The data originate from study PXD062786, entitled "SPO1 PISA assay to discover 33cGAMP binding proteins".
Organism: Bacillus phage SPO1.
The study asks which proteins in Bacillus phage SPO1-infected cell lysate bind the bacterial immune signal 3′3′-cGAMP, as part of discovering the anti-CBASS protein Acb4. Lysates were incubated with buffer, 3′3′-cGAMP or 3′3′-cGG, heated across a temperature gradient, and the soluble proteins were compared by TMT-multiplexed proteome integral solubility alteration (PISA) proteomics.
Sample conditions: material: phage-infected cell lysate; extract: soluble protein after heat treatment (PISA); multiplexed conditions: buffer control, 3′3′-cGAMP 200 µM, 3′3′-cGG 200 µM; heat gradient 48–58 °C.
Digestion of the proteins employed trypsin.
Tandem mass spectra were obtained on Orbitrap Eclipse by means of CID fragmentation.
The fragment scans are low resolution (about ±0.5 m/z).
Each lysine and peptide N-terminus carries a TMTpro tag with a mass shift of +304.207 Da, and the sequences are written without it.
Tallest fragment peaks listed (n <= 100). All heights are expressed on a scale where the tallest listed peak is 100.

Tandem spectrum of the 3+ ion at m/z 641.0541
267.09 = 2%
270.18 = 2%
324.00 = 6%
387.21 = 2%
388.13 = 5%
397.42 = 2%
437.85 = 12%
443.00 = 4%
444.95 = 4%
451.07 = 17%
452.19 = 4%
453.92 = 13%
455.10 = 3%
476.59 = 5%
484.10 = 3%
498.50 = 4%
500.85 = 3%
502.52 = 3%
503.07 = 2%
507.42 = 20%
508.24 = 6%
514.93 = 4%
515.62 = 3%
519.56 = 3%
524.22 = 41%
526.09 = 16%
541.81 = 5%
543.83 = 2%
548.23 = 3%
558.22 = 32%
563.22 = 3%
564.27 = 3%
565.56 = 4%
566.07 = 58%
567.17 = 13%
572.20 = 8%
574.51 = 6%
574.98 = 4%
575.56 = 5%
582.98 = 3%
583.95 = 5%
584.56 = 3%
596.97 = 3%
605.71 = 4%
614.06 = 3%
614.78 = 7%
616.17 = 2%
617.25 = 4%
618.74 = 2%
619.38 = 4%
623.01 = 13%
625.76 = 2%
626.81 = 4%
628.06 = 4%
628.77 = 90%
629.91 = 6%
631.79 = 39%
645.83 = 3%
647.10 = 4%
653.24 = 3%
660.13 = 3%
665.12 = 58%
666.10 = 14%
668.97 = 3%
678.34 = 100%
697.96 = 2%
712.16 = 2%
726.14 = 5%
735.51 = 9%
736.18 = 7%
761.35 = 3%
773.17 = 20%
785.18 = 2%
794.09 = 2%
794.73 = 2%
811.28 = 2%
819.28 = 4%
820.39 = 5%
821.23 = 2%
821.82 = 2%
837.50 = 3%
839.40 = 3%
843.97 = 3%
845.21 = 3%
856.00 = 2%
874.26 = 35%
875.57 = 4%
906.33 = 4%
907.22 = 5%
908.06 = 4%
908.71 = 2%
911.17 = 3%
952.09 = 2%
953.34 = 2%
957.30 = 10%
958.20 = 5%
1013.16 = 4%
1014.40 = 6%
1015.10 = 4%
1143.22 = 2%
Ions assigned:
451.07 → y1 +K
566.07 → y2 +D
665.12 → y3 +V
524.22 → y7^2+
631.79 → y9^2+ +IT
660.13 → b3 +IIE
773.17 → b4 +I
874.26 → b5 +T
572.20 → b8^2+ +PN(deam)G
628.77 → b9^2+ +I
678.34 → b10^2+ +V
735.51 → b11^2+ +D
452.19 → y1 iso1
567.17 → y2 iso1
666.10 → y3 iso1
Proposed peptide: IIEITPN(deam)GIVDK
Probability: 95%
Mods: deamidation on N7
Elemental formula: C75[13C]14H151N15[15N]4O26
Calculated monoisotopic mass: 1920.1429 Da
Explained intensity: 57%
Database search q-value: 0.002